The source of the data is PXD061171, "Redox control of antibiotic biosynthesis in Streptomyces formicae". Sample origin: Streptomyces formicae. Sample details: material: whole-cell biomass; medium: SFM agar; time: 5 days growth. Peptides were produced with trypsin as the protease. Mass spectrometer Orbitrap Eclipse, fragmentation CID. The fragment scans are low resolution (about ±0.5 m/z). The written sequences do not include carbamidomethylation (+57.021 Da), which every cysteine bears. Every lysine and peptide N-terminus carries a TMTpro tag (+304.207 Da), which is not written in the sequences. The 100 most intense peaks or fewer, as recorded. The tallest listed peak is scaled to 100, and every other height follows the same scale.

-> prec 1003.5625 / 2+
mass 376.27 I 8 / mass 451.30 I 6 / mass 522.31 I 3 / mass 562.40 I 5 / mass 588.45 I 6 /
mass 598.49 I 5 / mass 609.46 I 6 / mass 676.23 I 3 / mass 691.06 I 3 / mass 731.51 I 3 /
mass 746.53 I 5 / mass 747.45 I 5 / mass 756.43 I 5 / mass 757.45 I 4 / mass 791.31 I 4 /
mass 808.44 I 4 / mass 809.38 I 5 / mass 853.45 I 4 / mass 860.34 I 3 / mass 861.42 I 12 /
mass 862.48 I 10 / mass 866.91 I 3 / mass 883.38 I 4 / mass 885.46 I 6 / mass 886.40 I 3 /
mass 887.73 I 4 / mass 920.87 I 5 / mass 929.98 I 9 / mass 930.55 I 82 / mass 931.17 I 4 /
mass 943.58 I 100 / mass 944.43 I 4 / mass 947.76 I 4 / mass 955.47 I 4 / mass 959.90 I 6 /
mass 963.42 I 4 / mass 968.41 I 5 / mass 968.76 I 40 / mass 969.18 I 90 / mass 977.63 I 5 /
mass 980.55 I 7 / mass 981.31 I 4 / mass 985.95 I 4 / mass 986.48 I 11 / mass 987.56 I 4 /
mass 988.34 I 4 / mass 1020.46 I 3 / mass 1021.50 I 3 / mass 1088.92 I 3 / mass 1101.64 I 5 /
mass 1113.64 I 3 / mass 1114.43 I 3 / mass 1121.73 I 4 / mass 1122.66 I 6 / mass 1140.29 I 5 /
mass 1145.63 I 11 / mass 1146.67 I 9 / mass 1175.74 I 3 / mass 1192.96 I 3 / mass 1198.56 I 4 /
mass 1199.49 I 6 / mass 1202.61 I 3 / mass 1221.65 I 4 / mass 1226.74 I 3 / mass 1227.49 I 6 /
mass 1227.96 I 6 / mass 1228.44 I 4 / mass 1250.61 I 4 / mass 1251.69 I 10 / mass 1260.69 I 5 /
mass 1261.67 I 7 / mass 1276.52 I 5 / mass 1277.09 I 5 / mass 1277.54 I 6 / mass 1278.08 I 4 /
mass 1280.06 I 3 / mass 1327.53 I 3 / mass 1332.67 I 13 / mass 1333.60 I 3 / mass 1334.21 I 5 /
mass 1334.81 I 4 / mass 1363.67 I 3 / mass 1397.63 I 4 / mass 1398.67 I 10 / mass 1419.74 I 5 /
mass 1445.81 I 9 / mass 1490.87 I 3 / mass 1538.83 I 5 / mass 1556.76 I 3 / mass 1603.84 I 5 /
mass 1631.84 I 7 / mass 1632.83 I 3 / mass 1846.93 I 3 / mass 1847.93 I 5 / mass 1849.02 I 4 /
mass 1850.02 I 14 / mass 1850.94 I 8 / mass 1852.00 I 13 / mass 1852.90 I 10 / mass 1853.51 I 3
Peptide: AWLADFLEFSAK
Chance of being right: 90%
Formula: C84[13C]14H146N16[15N]4O24; Calculated mass: 2005.1170 Da; Error: -3.3 ppm; Share of listed intensity explained: 12%; Source protein: Acyl-CoA dehydrogenase (KY5_7969, A0A291QN75); Protein's organism: Streptomyces formicae; Observed mass: 2005.110 Da; Order taken from the database: L3-A4, F6-L7
Explained peaks: 451.30 -> y1, 522.31 -> y2, 609.46 -> y3, 756.43 -> y4, 885.46 -> y5, 1145.63 -> y7, 1260.69 -> y8, 376.27 -> b1, 562.40 -> b2, 746.53 -> b4, 861.42 -> b5, 1121.73 -> b7, 1250.61 -> b8, 1397.63 -> b9, 886.40 -> y5 13C, 1146.67 -> y7 13C